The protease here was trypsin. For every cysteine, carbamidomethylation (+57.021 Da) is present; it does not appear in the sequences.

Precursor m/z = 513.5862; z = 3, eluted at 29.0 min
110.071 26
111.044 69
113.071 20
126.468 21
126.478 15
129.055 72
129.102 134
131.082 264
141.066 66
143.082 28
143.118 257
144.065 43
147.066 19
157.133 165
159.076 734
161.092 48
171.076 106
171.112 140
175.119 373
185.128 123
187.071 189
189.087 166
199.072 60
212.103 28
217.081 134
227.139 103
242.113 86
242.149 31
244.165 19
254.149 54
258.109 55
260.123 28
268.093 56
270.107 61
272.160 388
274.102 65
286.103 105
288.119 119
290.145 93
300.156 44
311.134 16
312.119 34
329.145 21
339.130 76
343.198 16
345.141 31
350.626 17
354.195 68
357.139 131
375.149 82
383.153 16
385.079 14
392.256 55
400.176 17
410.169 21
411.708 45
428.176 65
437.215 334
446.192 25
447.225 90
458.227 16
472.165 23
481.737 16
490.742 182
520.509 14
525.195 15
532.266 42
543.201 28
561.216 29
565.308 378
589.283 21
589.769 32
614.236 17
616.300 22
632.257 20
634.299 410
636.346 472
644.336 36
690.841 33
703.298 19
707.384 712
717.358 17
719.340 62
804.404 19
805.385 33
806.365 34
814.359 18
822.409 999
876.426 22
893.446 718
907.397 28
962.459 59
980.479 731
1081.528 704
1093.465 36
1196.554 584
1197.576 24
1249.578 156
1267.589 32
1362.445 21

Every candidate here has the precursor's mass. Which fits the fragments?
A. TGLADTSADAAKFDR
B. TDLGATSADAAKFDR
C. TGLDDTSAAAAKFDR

A, i.e. TGLADTSADAAKFDR. Matched b and y ions stand at 22 for A, 17 for B and 13 for C.

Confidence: 0.99
Annotated peaks:
131.082 → a2
141.066 → b2-H2O
143.082 → int AA
143.118 → int GL-CO
157.133 → int LA-CO
159.076 → b2
161.092 → int TS-CO
171.076 → int TS-H2O
171.112 → int GL
175.119 → y1
185.128 → int LA
187.071 → int AD
189.087 → int TS
199.072 → int DT-H2O
217.081 → int DT
242.113 → int TSA-H2O
242.149 → int GLA
244.165 → a3
254.149 → b3-H2O
258.109 → int ADA
260.123 → int TSA
270.107 → int ADT-H2O
272.160 → b3
274.102 → int SAD
288.119 → int ADT
290.145 → y2
300.156 → int LAD
329.145 → int ADAA
343.198 → b4
345.141 → int SADA
354.195 → y6++
375.149 → int ADTS
411.708 → y7++
437.215 → y3
447.225 → y8++
458.227 → b5
481.737 → y9-H2O++
490.742 → y9++
532.266 → y10-H2O++
565.308 → y4
589.769 → y11-H2O++
616.300 → b13-H2O++
634.299 → y12++
636.346 → y5
690.841 → y13++
707.384 → y6
804.404 → y7-H2O
805.385 → y7-NH3
814.359 → b9-H2O
822.409 → y7
876.426 → y8-NH3
893.446 → y8
962.459 → y9-H2O
980.479 → y9
1081.528 → y10
1196.554 → y11
1249.578 → y12-H2O
1267.589 → y12